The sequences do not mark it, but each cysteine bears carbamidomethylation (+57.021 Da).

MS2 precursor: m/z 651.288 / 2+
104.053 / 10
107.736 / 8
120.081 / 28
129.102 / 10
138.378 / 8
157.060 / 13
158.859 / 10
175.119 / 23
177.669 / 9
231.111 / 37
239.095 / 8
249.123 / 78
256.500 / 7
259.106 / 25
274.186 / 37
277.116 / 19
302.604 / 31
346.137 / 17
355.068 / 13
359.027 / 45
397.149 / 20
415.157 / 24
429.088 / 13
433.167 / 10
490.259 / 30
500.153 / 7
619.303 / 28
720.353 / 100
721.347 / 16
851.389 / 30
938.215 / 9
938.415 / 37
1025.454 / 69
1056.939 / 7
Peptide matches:
1. EFSSMTESEVR | 0.99
Modifications: none
Calculated mass: 1300.5605 Da
Share of listed intensity explained: 65%
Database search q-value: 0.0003
Protein: Nephrocystin 3-like N-terminal domain-containing protein (ASPBRDRAFT_211648, A0A1L9U3L0)
Protein's organism: Aspergillus brasiliensis
Precursor neutral mass: 1300.561 Da
Order not shown by the fragments: E1-F2, S8-E9
Assignments: 104.053 Imm-M, 120.081 Imm-F, 175.119 y(1), 249.123 a(2), 259.106 b(2)-H2O, 274.186 y(2), 277.116 b(2), 346.137 b(3)-H2O, 433.167 b(4)-H2O, 490.259 y(4), 619.303 y(5), 720.353 y(6), 851.389 y(7), 938.415 y(8), 1025.454 y(9)

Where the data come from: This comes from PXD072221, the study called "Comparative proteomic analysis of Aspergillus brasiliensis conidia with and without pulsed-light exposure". This one is from Aspergillus brasiliensis CBS 101740. Sample conditions: strain: CBS 101740; material: conidia; treatment: untreated control; dose: 0 J/cm2. Digested with trypsin. The instrument used was Q Exactive HF.